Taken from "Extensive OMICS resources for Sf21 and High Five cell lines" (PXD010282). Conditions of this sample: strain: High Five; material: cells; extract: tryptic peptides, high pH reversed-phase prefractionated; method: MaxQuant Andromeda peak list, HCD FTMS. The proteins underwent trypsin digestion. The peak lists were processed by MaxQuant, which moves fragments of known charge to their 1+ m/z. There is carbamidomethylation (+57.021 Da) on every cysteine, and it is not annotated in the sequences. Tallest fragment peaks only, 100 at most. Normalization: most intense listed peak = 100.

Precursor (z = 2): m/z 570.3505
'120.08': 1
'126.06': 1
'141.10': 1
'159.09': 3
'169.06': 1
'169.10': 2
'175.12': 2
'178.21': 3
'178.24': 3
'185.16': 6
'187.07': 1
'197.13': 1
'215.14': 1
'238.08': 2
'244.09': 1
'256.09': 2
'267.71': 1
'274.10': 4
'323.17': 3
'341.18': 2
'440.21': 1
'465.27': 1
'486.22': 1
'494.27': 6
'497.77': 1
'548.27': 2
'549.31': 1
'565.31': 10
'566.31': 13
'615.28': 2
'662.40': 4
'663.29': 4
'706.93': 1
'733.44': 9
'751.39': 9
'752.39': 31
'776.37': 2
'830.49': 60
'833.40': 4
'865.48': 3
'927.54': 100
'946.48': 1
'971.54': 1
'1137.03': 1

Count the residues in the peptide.
It has 10 residues.

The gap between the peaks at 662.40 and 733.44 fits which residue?
Subtraction gives 71.04, which matches the residue mass of alanine (A) (71.04).

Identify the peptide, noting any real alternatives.
LVPPAINFIR
Est. probability: 99%

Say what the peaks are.
175.12 [y1] | 549.31 [y4] | 662.40 [y5] | 733.44 [y6] | 830.49 [y7] | 927.54 [y8] | 185.16 [a2] | 141.10 [PA-CO internal] | 169.10 [PA internal] | 197.13 [VP internal] | 120.08 [immonium F]

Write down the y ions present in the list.
y1, y4, y5, y6, y7 and y8.